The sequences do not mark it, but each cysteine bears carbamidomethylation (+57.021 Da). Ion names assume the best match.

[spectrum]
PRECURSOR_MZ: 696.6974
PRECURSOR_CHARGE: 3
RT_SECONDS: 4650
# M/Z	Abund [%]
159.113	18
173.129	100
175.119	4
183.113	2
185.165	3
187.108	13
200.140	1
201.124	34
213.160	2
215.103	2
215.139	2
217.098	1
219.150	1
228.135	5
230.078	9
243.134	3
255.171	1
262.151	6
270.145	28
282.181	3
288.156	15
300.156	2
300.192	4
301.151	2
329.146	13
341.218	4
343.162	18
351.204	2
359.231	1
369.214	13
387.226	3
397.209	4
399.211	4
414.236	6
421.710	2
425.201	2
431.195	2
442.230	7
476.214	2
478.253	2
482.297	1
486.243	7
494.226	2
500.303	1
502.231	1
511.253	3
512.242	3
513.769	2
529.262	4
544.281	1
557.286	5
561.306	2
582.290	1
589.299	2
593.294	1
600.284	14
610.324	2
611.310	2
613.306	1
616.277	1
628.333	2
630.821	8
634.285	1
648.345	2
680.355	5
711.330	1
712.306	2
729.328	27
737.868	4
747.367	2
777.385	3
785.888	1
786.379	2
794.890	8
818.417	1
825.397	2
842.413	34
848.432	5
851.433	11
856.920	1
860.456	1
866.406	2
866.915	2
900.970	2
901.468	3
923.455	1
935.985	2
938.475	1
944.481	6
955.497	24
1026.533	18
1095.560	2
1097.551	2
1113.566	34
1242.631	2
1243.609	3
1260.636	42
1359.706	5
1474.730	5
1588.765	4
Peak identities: 175.119 [y1 +R]; 262.151 [y2 +S]; 399.211 [y3 +H]; 486.243 [y4 +S]; 600.284 [y5 +N]; 729.328 [y6 +E]; 842.413 [y7 +L]; 421.710 [y7^2+]; 955.497 [y8 +L]; 478.253 [y8^2+]; 1026.533 [y9 +A]; 513.769 [y9^2+]; 1113.566 [y10 +S]; 557.286 [y10^2+]; 1260.636 [y11 +F]; 630.821 [y11^2+]; 680.355 [y12^2+ +V]; 1474.730 [y13 +D]; 737.868 [y13^2+]; 1588.765 [y14 +N]; 794.890 [y14^2+]; 851.433 [y15^2+ +L]; 900.970 [y16^2+ +V]; 944.481 [y17^2+ +S]; 201.124 [b2 +SL]; 288.156 [b3 +S]; 387.226 [b4 +V]; 500.303 [b5 +L]; 712.306 [y6-NH3]; 938.475 [y8-NH3]; 1095.560 [y10-H2O]; 1242.631 [y11-H2O]; 1243.609 [y11-NH3]; 785.888 [y14-H2O^2+]; 786.379 [y14-NH3^2+]; 183.113 [b2-H2O]; 270.145 [b3-H2O]; 369.214 [b4-H2O]; 482.297 [b5-H2O]; 173.129 [a2]; 359.231 [a4]; 159.113 [SV-CO internal]; 185.165 [VL-CO internal]; 187.108 [SV internal]; 200.140 [LN-CO internal]; 213.160 [VL internal]; 215.103 [DV internal]; 215.139 [LE-CO internal]; 228.135 [LN internal]; 230.078 [ND internal]; 243.134 [LE internal]; 282.181 [LSV-H2O internal]; 300.192 [LSV internal]; 329.146 [NDV internal]; 343.162 [LND internal]; 414.236 [SVLN internal]; 442.230 [VLND internal]; 476.214 [NDVF internal]; 901.468 [y16^2+ 13C]
ID: SLSVLNDVFSALLENSHSR
Reliability: 99%
Elemental formula: C90H146N26O31 | Monoisotopic mass: 2087.0647 Da | Precursor mass error: +2.7 ppm | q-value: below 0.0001 | Source protein: 3-dehydroquinate synthase (aroB, Q7NA56) | Protein's organism: Photorhabdus laumondii | Precursor neutral mass: 2087.070 Da
Looks chimeric with: NFTLHLIESAIAESWVTR, charge 3, m/z 696.37; its peaks: 561.306 [y4]; 613.306 [b5]; 648.345 [y5]; 777.385 [y6]; 848.432 [y7]

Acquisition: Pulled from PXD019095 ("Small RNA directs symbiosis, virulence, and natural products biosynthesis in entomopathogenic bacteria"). Biological source: Photorhabdus laumondii. The protease here was trypsin. Measurements were performed with Q Exactive as the instrument.